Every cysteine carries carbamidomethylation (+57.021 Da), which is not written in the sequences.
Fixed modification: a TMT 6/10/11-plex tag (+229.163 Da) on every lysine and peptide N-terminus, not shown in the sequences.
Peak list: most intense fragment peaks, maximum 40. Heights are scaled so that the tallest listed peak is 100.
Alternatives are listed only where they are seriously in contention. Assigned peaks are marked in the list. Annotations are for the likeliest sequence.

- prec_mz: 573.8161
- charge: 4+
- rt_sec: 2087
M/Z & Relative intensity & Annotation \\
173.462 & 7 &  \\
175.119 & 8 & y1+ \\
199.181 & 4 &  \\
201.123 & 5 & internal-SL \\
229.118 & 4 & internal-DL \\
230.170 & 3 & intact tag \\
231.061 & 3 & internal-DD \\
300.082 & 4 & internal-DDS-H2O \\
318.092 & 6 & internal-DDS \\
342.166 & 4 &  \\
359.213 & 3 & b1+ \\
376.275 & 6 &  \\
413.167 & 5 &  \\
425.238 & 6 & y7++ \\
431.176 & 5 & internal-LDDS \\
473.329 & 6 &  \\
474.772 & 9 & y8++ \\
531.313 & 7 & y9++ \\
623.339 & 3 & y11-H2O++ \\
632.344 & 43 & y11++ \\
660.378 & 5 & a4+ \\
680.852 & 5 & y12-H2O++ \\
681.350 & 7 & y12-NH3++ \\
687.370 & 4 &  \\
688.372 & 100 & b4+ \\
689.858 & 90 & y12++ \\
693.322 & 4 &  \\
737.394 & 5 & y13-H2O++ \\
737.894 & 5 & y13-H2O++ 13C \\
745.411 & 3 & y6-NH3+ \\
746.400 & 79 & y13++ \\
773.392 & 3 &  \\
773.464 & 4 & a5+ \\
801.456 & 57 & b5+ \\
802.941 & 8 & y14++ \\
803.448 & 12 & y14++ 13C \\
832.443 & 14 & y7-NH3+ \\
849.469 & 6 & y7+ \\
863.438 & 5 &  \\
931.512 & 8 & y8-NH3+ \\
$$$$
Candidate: ETDLLLDDSLVSIFGNRR (99%)
Mods: only the fixed ones; Formula: C97[13C]4H167N26[15N]O33; Monoisotopic mass: 2291.2324 Da; Precursor mass error: +1.3 ppm; Matched intensity: 92%

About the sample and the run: The biological material was derived from Homo sapiens. Sample conditions: material: sperm from semen; clinical group: normal. The protease used was trypsin. Acquisition details: instrument Orbitrap Fusion, fragmentation HCD.